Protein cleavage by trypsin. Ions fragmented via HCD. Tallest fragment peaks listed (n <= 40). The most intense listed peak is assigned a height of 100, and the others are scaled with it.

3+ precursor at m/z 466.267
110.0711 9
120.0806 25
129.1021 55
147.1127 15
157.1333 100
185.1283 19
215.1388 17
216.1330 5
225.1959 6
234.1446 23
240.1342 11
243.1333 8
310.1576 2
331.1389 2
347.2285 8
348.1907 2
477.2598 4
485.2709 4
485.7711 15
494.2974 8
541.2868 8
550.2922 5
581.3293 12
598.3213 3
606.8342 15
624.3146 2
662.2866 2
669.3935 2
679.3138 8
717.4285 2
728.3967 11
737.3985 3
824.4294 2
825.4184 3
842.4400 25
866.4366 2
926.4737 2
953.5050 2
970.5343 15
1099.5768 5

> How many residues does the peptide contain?
12 residues.

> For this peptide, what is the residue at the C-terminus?
Residue: lysine (K).

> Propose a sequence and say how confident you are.
AILEKNFSFLSK - near certain

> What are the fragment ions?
{"157.13": "a2", "129.10": "y1-18", "120.08": "imm(F)", "842.44": "y7", "234.14": "y2", "185.13": "b2", "215.14": "int(LE-28)", "485.77": "y8^2", "606.83": "y10^2", "970.53": "y8", "147.11": "y1", "581.33": "y5", "728.40": "y6", "243.13": "int(LE)", "541.29": "y9-18^2", "494.30": "y4", "347.23": "y3", "550.29": "y9^2", "216.13": "y2-18", "1099.58": "y9", "485.27": "int(LEKN)", "477.26": "y8-17^2", "598.32": "y10-17^2", "825.42": "y7-17", "824.43": "y7-18", "348.19": "int(SFL)", "953.51": "y8-17", "669.39": "b6"}